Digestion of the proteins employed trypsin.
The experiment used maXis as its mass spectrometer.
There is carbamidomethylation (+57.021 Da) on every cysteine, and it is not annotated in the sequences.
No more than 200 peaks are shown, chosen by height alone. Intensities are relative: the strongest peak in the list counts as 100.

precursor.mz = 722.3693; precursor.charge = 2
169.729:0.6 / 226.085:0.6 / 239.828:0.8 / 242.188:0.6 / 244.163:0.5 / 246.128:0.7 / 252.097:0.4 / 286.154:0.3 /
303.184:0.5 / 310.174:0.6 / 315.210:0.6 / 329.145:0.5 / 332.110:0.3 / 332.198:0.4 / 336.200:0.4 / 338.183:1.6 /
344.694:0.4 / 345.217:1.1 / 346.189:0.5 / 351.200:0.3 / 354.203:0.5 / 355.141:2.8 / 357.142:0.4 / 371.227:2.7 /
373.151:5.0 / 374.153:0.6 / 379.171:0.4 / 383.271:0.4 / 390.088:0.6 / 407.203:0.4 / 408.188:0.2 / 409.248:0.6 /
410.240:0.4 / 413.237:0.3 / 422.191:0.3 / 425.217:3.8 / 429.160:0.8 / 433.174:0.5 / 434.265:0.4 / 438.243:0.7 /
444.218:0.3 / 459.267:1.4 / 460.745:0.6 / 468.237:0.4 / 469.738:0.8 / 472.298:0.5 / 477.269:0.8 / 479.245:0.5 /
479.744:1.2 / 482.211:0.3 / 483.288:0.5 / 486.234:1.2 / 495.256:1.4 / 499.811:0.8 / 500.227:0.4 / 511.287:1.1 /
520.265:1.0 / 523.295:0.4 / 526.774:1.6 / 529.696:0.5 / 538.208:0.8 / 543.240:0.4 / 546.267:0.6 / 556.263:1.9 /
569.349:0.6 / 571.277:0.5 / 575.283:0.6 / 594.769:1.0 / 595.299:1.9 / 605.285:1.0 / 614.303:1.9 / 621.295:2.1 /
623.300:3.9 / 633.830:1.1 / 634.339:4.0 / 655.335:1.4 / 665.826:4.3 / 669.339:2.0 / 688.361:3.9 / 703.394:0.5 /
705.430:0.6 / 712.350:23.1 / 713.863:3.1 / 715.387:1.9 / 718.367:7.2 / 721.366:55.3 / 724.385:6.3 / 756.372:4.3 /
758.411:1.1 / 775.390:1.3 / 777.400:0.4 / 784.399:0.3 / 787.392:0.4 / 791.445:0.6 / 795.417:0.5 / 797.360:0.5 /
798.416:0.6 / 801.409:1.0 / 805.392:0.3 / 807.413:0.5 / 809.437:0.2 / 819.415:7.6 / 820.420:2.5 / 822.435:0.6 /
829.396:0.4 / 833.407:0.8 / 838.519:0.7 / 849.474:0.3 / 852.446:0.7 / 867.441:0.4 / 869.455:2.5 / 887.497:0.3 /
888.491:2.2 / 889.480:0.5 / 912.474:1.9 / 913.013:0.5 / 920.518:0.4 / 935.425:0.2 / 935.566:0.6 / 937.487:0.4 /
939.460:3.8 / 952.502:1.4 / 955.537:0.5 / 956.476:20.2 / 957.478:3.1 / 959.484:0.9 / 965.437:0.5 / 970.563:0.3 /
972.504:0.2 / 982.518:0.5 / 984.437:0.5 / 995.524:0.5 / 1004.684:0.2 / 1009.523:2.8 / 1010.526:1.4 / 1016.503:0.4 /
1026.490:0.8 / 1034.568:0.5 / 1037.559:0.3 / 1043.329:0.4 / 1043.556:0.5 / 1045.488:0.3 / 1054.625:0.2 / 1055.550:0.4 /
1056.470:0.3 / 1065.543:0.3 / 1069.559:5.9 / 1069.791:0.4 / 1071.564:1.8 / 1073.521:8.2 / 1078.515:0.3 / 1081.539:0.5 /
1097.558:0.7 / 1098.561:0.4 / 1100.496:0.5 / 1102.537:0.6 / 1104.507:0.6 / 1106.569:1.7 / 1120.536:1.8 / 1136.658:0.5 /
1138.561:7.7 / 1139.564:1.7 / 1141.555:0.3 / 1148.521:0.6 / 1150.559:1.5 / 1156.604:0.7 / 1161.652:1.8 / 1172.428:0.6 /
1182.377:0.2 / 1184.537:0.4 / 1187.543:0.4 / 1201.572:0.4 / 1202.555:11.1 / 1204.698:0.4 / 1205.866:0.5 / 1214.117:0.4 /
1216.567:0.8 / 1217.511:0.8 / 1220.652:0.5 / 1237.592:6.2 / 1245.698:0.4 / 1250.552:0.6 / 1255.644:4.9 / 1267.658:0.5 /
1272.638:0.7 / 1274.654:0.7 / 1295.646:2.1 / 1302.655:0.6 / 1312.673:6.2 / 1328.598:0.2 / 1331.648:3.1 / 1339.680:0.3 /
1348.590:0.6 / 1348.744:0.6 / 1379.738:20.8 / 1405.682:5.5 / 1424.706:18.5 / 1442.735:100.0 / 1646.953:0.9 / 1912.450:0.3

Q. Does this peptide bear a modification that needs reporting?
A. Yes, report oxidation on M5.

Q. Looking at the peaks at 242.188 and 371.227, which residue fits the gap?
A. Peak-to-peak difference 129.039; matches glutamate (E), residue mass 129.043.

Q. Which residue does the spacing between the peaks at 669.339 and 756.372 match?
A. The gap amounts to 87.033; the matching residue is serine (S) at residue mass 87.032.

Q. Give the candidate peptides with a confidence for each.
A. LKEGM(+15.99)LSIMSYR
Conf.: very strong
Other candidates: -

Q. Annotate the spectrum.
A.
| m/z | ion |
|---|---|
| 1202.555 | y10 |
| 1073.521 | y9 |
| 1138.561 | y10-CH4SO |
| 756.372 | y6 |
| 665.826 | y11^2 |
| 688.361 | b6 |
| 425.217 | y3 |
| 713.863 | p-NH3^2 |
| 371.227 | b3 |
| 869.455 | y7 |
| 888.491 | b8 |
| 669.339 | y5 |
| 556.263 | y4 |
| 1139.564 | y10-CH4SO+i |
| 1106.569 | b10 |
| 338.183 | y2 |
| 775.390 | b7 |
| 633.830 | y11-CH4SO^2 |
| 511.287 | b5-CH4SO |
| 852.446 | y7-NH3 |
| 575.283 | b5 |
| 242.188 | b2 |
| 354.203 | b3-NH3 |
| 407.203 | y3-H2O |
| 344.694 | b6^2 |
| 410.240 | b4-H2O |
| 1016.503 | y8 |
| 1184.537 | y10-H2O |
| 500.227 | y8-NH3^2 |
| 1056.470 | y9-NH3 |
| 408.188 | y3-NH3 |
Likely also present: EGWIHTVCINGR, 2+, precursor 721.35. Ions: b3 373.151, y4 459.267, b4 486.234, y6 718.367, y7 819.415, y8 956.476, y9 1069.559, y10 1255.644